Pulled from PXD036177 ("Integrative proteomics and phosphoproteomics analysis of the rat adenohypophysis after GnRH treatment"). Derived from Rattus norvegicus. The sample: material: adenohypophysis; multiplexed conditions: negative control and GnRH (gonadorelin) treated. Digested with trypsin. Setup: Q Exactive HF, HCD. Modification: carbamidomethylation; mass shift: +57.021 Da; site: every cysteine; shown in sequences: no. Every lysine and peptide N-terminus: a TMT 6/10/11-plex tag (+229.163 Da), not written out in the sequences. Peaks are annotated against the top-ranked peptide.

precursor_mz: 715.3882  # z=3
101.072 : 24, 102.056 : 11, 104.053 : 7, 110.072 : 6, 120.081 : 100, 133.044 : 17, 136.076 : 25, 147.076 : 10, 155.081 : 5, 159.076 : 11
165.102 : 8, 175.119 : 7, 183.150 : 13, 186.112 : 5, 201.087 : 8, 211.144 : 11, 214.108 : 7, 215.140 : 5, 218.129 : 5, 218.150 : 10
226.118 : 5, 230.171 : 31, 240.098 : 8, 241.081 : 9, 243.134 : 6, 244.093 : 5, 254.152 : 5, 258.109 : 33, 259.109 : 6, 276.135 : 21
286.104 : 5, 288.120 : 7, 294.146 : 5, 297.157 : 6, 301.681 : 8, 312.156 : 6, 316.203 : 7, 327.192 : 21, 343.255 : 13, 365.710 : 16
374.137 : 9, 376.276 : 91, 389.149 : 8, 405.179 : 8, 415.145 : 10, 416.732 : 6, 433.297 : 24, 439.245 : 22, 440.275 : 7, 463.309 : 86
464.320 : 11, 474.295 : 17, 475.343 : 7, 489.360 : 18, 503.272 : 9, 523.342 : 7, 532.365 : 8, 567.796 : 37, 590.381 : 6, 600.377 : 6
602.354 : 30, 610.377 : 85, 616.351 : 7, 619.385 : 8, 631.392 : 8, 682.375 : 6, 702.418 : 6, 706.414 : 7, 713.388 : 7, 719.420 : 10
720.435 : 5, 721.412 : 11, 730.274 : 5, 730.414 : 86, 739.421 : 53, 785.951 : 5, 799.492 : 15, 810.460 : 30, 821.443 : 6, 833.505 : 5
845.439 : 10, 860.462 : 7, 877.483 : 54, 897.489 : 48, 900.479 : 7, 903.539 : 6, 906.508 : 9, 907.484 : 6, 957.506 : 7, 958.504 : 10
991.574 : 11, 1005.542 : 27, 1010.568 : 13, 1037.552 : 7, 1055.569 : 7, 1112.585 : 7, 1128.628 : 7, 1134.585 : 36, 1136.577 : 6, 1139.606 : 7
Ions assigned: 376.276 [y1+ +K]; 463.309 [y2+ +S]; 610.377 [y3+ +F]; 739.421 [y4+ +E]; 810.460 [y5+ +A]; 897.489 [y6+ +S]; 1010.568 [y7+ +L]; 343.255 [b1+ +I]; 474.295 [b2+ +M]; 602.354 [b3+ +Q]; 730.414 [b4+ +Q]; 877.483 [b5+ +F]; 1005.542 [b6+ +Q]; 1134.585 [b7+ +E]; 721.412 [y4-H2O+]; 713.388 [b4-NH3+]; 860.462 [b5-NH3+]; 702.418 [a4+]; 159.076 [SA internal]; 201.087 [AE internal]; 215.140 [EL-CO internal]; 240.098 [QE-H2O internal]; 243.134 [EL internal]; 258.109 [QE internal]; 276.135 [QF internal]; 288.120 [SAE internal]; 405.179 [FQE internal]; 101.072 [Imm-Q]; 102.056 [Imm-E]; 104.053 [Imm-M]; 120.081 [Imm-F]; 230.171 [intact tag]
Matches:
* IMQQFQELSAEFSK	99%
Formula: C91[13C]8H156N20[15N]2O28S
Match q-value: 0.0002
Protein's organism: Rattus norvegicus
Observed mass: 2143.143 Da
Order not fixed by the main ion series: none